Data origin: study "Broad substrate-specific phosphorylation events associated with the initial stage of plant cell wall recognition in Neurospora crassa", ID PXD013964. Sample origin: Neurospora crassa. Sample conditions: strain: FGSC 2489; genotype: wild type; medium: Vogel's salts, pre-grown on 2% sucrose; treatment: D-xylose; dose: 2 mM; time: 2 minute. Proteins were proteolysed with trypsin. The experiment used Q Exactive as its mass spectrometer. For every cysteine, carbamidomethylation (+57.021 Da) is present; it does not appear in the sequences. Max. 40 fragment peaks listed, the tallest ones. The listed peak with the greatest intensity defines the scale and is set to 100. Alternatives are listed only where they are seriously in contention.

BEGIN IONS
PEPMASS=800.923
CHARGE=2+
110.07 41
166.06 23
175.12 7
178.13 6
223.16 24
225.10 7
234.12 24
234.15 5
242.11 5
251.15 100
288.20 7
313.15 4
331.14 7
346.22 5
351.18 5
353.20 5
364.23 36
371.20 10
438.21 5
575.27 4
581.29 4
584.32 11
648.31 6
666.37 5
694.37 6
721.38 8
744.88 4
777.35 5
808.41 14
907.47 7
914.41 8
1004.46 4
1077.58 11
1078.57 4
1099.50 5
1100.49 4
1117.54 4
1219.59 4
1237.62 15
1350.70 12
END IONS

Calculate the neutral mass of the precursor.
Neutral mass = 2 × (m/z − 1.00728) = 1599.831 Da.

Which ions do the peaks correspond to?
m/z 234.15: y2+ +SK
m/z 371.20: y3+ +H
m/z 584.32: y6+ +GGV
m/z 721.38: y7+ +H
m/z 808.41: y8+ +S
m/z 1077.58: y11+ +GLV
m/z 1237.62: y12+ +C
m/z 1350.70: y13+ +L
m/z 251.15: b2+ +LH
m/z 364.23: b3+ +L
m/z 581.29: b5+ +CG
m/z 694.37: b6+ +L
m/z 353.20: y3-H2O+
m/z 346.22: b3-H2O+
m/z 223.16: a2+
m/z 225.10: internal SH
m/z 331.14: internal LCG
m/z 351.18: internal HGGV
m/z 110.07: imm H

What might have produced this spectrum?
LHLCGLVSHGGVHSK
Estimated confidence: confident
Close rivals: none